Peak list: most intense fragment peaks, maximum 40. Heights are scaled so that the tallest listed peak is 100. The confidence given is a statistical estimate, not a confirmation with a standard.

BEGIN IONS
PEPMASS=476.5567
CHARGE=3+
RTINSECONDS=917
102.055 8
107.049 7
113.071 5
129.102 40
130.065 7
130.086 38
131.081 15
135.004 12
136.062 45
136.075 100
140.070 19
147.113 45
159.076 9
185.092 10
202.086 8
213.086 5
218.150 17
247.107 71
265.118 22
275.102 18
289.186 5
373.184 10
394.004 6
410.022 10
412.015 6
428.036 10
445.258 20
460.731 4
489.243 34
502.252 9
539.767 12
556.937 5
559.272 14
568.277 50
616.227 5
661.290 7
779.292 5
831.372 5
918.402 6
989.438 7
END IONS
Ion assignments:
102.055,a(1)
129.102,y(1)-H2O
130.086,y(1)-NH3
131.081,internal GT-CO
136.075,immonium Y
147.113,y(1)
159.076,internal GT
218.150,y(2)
265.118,a(2)
275.102,b(2)-H2O
289.186,y(3)
460.731,y(8)^2+
489.243,y(9)^2+
539.767,y(10)^2+
559.272,y(11)-H2O^2+
568.277,y(11)^2+
Putative peptide: EYGTGSSRDWAAK (0.99)
PTMs: none
Monoisotopic mass: 1426.6477 Da
Matched intensity: 59%
Bonds covered: 7 of 12
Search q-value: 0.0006
Source protein: Aconitate hydratase (acnA, A0A0H3CE29)
Position in protein: 773-785
Species: Caulobacter vibrioides
Neutral mass: 1426.648 Da

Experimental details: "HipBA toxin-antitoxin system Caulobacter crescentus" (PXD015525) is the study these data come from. The sample analysed here came from Caulobacter vibrioides NA1000. The study examines three hipBA toxin-antitoxin modules in Caulobacter crescentus and their role in antibiotic persistence and phosphorylation of aminoacyl-tRNA synthetases. These runs are an initial phosphoproteome of unstressed wild-type NA1000 in exponential growth, analysed as strong cation exchange fractions enriched for phosphopeptides. Recorded for this sample: strain: NA1000; material: cells; genotype: wild type; time: exponential phase; medium: PYE; extract: SCX fraction, IMAC phosphopeptide enrichment. Digestion was done with trypsin. Which instrument and fragmentation? Q Exactive and HCD.